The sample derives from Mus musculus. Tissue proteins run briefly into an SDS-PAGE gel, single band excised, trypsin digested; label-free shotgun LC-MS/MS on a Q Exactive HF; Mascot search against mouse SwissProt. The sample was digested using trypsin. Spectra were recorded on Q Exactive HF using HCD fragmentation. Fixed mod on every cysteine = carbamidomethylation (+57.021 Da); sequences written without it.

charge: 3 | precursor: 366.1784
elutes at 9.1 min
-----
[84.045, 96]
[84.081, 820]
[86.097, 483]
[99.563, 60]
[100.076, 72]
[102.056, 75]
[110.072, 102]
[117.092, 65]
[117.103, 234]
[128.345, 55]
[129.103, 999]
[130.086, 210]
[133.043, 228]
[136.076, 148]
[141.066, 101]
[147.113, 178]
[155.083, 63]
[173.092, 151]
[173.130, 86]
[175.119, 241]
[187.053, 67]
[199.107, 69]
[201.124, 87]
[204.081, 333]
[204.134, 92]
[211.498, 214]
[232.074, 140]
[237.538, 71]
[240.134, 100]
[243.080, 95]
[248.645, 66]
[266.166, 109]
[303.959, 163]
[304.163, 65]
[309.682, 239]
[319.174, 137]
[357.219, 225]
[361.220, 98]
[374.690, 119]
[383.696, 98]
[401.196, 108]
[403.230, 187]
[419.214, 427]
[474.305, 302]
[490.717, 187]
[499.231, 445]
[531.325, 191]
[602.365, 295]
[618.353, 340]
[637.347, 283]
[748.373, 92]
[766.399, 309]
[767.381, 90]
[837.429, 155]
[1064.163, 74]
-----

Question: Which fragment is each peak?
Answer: imm E-18 at 84.045, imm K-17 at 84.081, imm E at 102.056, y1-18 at 129.103, y1-17 at 130.086, imm C(cam) at 133.043, imm Y at 136.076, y1 at 147.113, y2 at 204.134, y5^2 at 319.174, y6-18^2 at 374.690, y6^2 at 383.696, y7^2 at 419.214, y8-17^2 at 490.717, y8^2 at 499.231, y5 at 637.347, y6-18 at 748.373, y7 at 837.429

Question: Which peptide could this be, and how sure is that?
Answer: VCAENRYGK [almost certain]

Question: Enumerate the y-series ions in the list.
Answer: y1, y2, y5, y6, y7 and y8.

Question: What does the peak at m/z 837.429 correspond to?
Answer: Peak at m/z 837.429, assigned y7: the last 7 residues (AENRYGK), charge 1+.

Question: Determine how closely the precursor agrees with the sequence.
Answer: theoretical_mz=366.1783; error=+0.2 ppm.

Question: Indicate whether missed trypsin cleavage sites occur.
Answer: Missed cleavages: 1; C-terminal to R6.